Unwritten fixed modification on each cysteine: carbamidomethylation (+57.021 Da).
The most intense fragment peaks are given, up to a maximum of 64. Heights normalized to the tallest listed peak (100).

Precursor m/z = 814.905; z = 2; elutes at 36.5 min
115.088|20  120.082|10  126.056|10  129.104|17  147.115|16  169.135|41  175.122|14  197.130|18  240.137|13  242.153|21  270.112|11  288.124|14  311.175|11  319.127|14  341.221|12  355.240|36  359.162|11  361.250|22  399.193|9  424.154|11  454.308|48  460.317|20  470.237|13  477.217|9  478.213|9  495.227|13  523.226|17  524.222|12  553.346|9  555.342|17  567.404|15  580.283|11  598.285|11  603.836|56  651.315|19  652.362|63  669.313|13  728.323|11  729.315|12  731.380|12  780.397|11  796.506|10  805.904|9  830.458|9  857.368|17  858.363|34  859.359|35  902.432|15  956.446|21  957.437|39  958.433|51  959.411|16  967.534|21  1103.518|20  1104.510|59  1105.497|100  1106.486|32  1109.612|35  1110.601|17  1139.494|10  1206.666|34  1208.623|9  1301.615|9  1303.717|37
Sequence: CWDSIHVVEVQEK (less likely)
Neutral mass: 1627.795 Da
Fragment assignments:
- y1-H2O+, 129.104
- y1+, 147.115
- a2+, 319.127
- y6+, 731.380
- y7+, 830.458
- y8+, 967.534

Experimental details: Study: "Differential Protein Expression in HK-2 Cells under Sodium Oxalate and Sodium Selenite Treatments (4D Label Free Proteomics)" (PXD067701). The biological material was derived from Homo sapiens. Proteolysis: trypsin. The instrument was Q Exactive, and the fragmentation method was HCD.